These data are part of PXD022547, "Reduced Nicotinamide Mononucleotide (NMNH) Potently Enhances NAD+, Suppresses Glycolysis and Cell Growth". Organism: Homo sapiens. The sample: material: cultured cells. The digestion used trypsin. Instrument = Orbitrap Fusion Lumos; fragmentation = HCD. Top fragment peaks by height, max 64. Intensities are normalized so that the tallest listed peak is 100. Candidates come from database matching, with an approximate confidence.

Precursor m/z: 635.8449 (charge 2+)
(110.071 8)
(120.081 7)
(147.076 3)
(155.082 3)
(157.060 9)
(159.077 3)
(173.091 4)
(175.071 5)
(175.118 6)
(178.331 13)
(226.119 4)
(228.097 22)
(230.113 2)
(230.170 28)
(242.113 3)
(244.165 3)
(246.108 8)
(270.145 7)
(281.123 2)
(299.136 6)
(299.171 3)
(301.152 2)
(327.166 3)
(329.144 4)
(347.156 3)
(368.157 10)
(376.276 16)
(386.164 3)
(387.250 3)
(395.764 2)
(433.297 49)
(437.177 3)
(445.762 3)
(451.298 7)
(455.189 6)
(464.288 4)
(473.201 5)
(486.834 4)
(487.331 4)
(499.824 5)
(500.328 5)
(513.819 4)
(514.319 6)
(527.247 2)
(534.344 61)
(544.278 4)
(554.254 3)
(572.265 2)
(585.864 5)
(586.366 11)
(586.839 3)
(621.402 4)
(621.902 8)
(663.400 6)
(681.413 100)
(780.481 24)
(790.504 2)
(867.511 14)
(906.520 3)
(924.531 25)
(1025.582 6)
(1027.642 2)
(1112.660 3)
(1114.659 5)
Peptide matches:
* SSATGSVFTGK[+229.1629] (confidence 99%)
Modified residues: a TMT 6/10/11-plex tag on K11
Elemental formula: C52[13C]4H92N13[15N]O19
Calculated monoisotopic mass: 1269.6768 Da
Share of listed intensity explained: 70%
Bonds covered: 9 of 10
Source protein: Trans-3-hydroxy-L-proline dehydratase (L3HYPDH, Q96EM0)
Measured neutral mass: 1269.675 Da
Fragment matches:
(110.071 8) unassigned
(120.081 7) imm. F
(147.076 3) a2
(155.082 3) int(AT-H2O)
(157.060 9) b2-H2O
(159.077 3) int(SA)
(173.091 4) int(AT)
(175.071 5) b2
(175.118 6) unassigned
(178.331 13) unassigned
(226.119 4) unassigned
(228.097 22) b3-H2O
(230.113 2) int(ATG)
(230.170 28) whole tag
(242.113 3) unassigned
(244.165 3) unassigned
(246.108 8) b3
(270.145 7) unassigned
(281.123 2) unassigned
(299.136 6) unassigned
(299.171 3) unassigned
(301.152 2) unassigned
(327.166 3) unassigned
(329.144 4) b4-H2O
(347.156 3) b4
(368.157 10) unassigned
(376.276 16) y1
(386.164 3) b5-H2O
(387.250 3) unassigned
(395.764 2) unassigned
(433.297 49) y2
(437.177 3) unassigned
(445.762 3) unassigned
(451.298 7) unassigned
(455.189 6) unassigned
(464.288 4) unassigned
(473.201 5) b6-H2O
(486.834 4) unassigned
(487.331 4) unassigned
(499.824 5) unassigned
(500.328 5) unassigned
(513.819 4) unassigned
(514.319 6) unassigned
(527.247 2) unassigned
(534.344 61) y3
(544.278 4) unassigned
(554.254 3) unassigned
(572.265 2) b7-H2O
(585.864 5) unassigned
(586.366 11) unassigned
(586.839 3) unassigned
(621.402 4) unassigned
(621.902 8) unassigned
(663.400 6) y4-H2O
(681.413 100) y4
(780.481 24) y5
(790.504 2) unassigned
(867.511 14) y6
(906.520 3) y7-H2O
(924.531 25) y7
(1025.582 6) y8
(1027.642 2) unassigned
(1112.660 3) unassigned
(1114.659 5) unassigned